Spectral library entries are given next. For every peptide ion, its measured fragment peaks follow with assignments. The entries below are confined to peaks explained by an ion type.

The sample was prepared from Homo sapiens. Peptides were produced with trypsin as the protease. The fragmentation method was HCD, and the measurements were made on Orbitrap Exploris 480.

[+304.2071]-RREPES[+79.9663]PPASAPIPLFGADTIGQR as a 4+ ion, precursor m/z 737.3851
120.081 39 immonium F
169.097 7 int(PA)
175.119 13 y1
183.149 54 int(PI-28)
211.144 36 int(PI)
305.215 13 cleaved tag
360.198 14 y3
424.220 10 int(PPASA)
473.283 10 y4
486.781 6 b5(2+)
521.292 36 b6-98(2+)
574.331 43 y5
587.814 8 y11(2+)
653.863 6 b9-98(2+)
689.357 35 y6
697.378 20 b10-98(2+)
702.851 11 b9(2+)
732.897 33 b11-98(2+)
746.372 8 b10(2+)
760.390 20 y7
772.879 40 b11-18(2+)
781.424 24 b12-98(2+)
781.879 36 b11(2+)
817.415 83 y8
837.966 46 b13-98(2+)
886.954 37 b13(2+)
964.484 100 y9
1041.576 40 b6-98
1077.569 23 y10
1174.622 50 y11
Conf.: 0.99

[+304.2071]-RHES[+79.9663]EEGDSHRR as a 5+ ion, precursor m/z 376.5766
110.071 69 immonium H
112.087 15 immonium R-17
175.119 38 y1
200.130 11 b2(3+)
225.098 5 int(SH)
226.130 10 y3-17(2+)
231.162 21 b1(2+)
234.643 7 y3(2+)
269.153 5 y4-18(2+)
269.646 17 y4-17(2+)
278.159 100 y4(2+)
291.178 8 b2-17(2+)
299.691 46 b2(2+)
314.194 10 y2-17
327.160 5 y5-17(2+)
335.673 15 y5(2+)
355.178 7 y6-18(2+)
355.671 14 y6-17(2+)
364.184 84 y6(2+)
364.212 14 b3(2+)
381.198 5 int(SHR)
398.722 33 b4-98(2+)
419.699 45 y7-18(2+)
428.704 28 y7(2+)
451.253 9 y3-17
461.315 35 b1
463.244 41 b5-98(2+)
484.219 11 y8-18(2+)
538.286 11 y4-17
Conf.: 0.98

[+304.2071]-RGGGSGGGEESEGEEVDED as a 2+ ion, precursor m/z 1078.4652
187.071 6 int(GE)
215.103 4 int(VD)
217.082 12 int(ES)
245.077 22 y2-18
259.092 4 int(EE)
316.114 13 int(GEE)
461.315 7 b1
477.183 4 y4
510.264 9 b9(2+)
518.340 4 b2
574.786 20 b10(2+)
609.297 8 b11-18(2+)
618.301 25 b11(2+)
673.818 13 b12-18(2+)
682.823 34 b12(2+)
711.331 28 b13(2+)
766.848 6 b14-18(2+)
775.854 78 b14(2+)
776.436 5 b6
831.371 10 b15-18(2+)
833.455 4 b7
840.375 100 b15(2+)
880.905 4 b16-18(2+)
889.906 15 b16(2+)
938.415 14 b17-18(2+)
947.422 57 b17(2+)
991.526 8 a9
1011.944 9 b18(2+)
1019.524 12 b9
1069.459 12 prec-18(2+)
1120.567 11 a10
1131.534 6 b10-17
1148.560 23 b10
1235.595 5 b11
1336.633 15 a12
1364.636 18 b12
1421.650 5 b13
1522.714 7 a14
1550.710 10 b14
1651.750 8 a15
1679.747 11 b15
Conf.: 0.99